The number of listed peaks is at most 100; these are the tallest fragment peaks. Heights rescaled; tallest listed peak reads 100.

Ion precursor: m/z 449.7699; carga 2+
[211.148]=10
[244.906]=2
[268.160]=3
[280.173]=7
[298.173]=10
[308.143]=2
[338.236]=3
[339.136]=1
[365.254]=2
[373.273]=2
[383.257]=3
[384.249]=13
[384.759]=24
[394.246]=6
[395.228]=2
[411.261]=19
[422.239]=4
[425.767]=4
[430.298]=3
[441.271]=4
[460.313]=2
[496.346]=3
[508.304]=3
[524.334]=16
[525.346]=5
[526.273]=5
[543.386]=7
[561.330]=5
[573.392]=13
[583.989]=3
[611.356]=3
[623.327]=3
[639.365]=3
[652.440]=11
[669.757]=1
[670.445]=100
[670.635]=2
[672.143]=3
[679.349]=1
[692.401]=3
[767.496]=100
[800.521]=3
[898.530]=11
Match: MPPLSILK
Probability: 99%
Modifications: none; Chemical formula: C42H75N9O10S; Theoretical neutral mass: 897.5358 Da; Precursor error: -11.7 ppm; Backbone bonds with an ion: 6 of 7; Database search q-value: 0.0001; Organism: Periconia digitata; Neutral mass: 897.525 Da; Order taken from the database: L7-K8
Annotation:
m/z 298.173: PLS internal
m/z 308.143: b3-18
m/z 373.273: y3
m/z 384.249: y7(2+)
m/z 395.228: PPLS internal
m/z 460.313: y4
m/z 526.273: b5
m/z 573.392: y5
m/z 611.356: a6
m/z 639.365: b6
m/z 652.440: y6-18
m/z 670.445: y6
m/z 767.496: y7

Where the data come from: The sample analysed here came from Periconia digitata. enzyme=trypsin. These spectra were measured on timsTOF Pro.